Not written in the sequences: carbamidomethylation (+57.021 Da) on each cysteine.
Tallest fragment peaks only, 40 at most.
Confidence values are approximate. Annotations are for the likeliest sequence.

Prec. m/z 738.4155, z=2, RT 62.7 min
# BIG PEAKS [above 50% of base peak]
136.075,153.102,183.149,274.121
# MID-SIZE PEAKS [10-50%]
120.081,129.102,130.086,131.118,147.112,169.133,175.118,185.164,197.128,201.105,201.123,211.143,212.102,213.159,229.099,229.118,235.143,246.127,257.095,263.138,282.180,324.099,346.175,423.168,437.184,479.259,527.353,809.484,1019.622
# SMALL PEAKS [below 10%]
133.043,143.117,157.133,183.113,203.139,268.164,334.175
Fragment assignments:
y1 +K 147.112
y5 527.353
y8 +APN 809.484
y10 +PI 1019.622
b2 +VE 229.118
y1-H2O 129.102
y1-NH3 130.086
a2 201.123
Best hit: VEPMPIAPNPVAIK
Probability correct: 0.90
Modified residues: none
Chemical formula: C68H114N16O18S
Theoretical neutral mass: 1474.8218 Da
Backbone bonds with an ion: 5 of 13
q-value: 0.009
Precursor neutral mass: 1474.816 Da
Order not fixed by the main ion series: V1-E2, P3-M4, P5-I6, A7-N9, P10-I13

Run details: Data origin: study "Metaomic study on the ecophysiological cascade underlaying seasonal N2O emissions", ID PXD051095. Bead-beating in TEAB/NaDOC/B-PER, TCA precipitation, urea, DTT/IAA, trypsin digestion, HLB SPE; nanoLC C18 150-min gradient on Q Exactive Plus, DDA top10 HCD. Experimental condition: organism: wastewater treatment plant microbial community; extract: total protein, tryptic peptides. Proteins were proteolysed with trypsin. Fragment spectra were generated by HCD and measured on Q Exactive Plus.